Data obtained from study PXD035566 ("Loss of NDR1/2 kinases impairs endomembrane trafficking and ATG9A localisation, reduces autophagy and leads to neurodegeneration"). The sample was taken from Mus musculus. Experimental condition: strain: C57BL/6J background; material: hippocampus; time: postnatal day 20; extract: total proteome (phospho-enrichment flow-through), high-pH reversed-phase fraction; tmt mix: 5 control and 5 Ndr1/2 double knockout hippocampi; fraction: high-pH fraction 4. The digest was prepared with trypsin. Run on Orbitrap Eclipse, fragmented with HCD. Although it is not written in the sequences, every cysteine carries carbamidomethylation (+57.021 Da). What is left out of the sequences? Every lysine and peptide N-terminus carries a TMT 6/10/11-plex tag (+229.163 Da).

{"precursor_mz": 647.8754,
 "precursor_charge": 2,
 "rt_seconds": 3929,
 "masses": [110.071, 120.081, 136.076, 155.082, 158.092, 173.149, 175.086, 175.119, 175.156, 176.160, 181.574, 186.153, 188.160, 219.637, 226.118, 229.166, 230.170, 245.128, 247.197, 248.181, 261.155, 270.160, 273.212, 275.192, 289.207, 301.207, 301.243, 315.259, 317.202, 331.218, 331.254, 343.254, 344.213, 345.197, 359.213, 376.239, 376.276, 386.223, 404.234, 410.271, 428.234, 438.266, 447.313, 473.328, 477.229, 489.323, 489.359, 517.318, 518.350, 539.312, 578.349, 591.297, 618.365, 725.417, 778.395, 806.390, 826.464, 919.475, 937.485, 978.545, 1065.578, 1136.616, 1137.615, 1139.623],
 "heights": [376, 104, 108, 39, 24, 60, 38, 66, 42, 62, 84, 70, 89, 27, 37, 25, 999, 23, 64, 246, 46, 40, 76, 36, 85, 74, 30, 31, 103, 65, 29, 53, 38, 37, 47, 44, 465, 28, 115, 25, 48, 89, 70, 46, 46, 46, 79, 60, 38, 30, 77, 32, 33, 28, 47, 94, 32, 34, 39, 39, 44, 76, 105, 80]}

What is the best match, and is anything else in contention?
- SSLECLK 0.90

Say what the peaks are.
230.170 tag ion | 289.207 a1 | 317.202 b1 | 376.239 a2 | 376.276 y1 | 386.223 b2-H2O | 404.234 b2 | 489.323 a3 | 489.359 y2 | 517.318 b3 | 778.395 a5 | 806.390 b5 | 919.475 b6 | 978.545 y6

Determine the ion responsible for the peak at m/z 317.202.
Peak at m/z 317.202, assigned b1: the first residue (S), charge 1+.